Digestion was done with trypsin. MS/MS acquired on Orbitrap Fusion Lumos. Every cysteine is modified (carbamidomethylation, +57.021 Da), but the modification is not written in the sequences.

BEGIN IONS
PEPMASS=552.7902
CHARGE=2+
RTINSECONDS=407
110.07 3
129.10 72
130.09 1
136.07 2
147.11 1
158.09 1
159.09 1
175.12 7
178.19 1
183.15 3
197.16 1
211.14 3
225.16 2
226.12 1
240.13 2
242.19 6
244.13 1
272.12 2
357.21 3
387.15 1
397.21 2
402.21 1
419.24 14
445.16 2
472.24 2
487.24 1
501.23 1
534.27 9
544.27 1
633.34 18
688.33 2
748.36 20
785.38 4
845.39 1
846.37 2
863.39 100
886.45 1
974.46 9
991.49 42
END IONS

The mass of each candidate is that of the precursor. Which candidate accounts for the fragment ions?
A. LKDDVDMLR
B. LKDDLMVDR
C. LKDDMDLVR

A
For the b and y ions, the match counts are 10 for A, 8 for B and 8 for C.

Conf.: 0.99
Peak annotations:
158.09,y1-17
175.12,y1
225.16,b2-17
242.19,b2
244.13,int(KD)
357.21,b3
402.21,y3-17
419.24,y3
445.16,int(DDVD)
472.24,b4
487.24,y8-18^2
534.27,y4
544.27,precursor-17^2
633.34,y5
748.36,y6
845.39,y7-18
846.37,y7-17
863.39,y7
974.46,y8-17
991.49,y8